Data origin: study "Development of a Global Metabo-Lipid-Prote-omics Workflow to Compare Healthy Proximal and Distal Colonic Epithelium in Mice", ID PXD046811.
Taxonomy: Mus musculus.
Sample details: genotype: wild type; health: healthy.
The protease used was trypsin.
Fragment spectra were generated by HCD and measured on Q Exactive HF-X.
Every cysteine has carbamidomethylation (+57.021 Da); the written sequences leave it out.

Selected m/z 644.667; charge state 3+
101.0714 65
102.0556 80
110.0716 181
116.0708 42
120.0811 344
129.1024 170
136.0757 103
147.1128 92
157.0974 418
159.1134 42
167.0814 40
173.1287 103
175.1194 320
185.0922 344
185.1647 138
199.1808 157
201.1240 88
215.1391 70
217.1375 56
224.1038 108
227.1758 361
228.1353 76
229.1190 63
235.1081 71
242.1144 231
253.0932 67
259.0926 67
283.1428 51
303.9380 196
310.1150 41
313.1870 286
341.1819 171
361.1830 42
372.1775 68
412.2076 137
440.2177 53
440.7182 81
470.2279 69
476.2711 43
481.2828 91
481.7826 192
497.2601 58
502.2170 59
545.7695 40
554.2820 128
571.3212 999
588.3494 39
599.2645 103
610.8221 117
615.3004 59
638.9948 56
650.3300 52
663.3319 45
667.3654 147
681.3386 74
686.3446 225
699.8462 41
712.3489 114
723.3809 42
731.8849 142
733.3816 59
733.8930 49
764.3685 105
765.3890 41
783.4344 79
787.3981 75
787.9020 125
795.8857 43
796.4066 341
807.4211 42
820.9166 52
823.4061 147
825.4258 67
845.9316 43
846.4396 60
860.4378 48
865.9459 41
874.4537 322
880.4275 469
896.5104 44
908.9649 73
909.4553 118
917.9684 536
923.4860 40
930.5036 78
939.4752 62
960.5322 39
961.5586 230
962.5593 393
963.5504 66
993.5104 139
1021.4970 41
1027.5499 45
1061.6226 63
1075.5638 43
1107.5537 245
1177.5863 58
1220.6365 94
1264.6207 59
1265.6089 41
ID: PSGVEELLNLGHDPLADR, 99%
Chemical formula: C83H134N24O29; Calculated mass: 1930.9749 Da; Cleavages seen: 15 of 17; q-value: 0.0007; Organism: Mus musculus; Specificity: one end was not made by the enzyme; Order not fixed by the main ion series: P14-L15, A16-D17
Peak labels:
* 102.0556 = imm(E)
* 110.0716 = imm(H)
* 157.0974 = a2
* 167.0814 = b2-H2O
* 175.1194 = y1
* 185.0922 = b2
* 199.1808 = LL-CO internal
* 201.1240 = VE-CO internal
* 224.1038 = b3-H2O
* 227.1758 = LL internal
* 228.1353 = LN internal
* 229.1190 = VE internal
* 242.1144 = b3
* 253.0932 = HD internal
* 259.0926 = EE internal
* 310.1150 = GHD internal
* 313.1870 = a4
* 341.1819 = b4
* 361.1830 = y3
* 372.1775 = EEL internal
* 412.2076 = y7++
* 440.7182 = y8++
* 470.2279 = b5
* 497.2601 = y9++
* 545.7695 = y10-NH3++
* 554.2820 = y10++
* 571.3212 = y5
* 599.2645 = b6
* 610.8221 = y11++
* 638.9948 = p-NH3+++
* 667.3654 = y12++
* 681.3386 = b13++
* 686.3446 = y6
* 712.3489 = b7
* 723.3809 = y13-NH3++
* 731.8849 = y13++
* 787.3981 = y14-H2O++
* 787.9020 = y14-NH3++
* 796.4066 = y14++
* 807.4211 = b8-H2O
* 823.4061 = y7
* 865.9459 = y16-NH3++
* 874.4537 = y16++
* 880.4275 = y8
* 908.9649 = y17-H2O++
* 909.4553 = y17-NH3++
* 917.9684 = y17++
* 939.4752 = b9
* 993.5104 = y9
* 1107.5537 = y10
* 1220.6365 = y11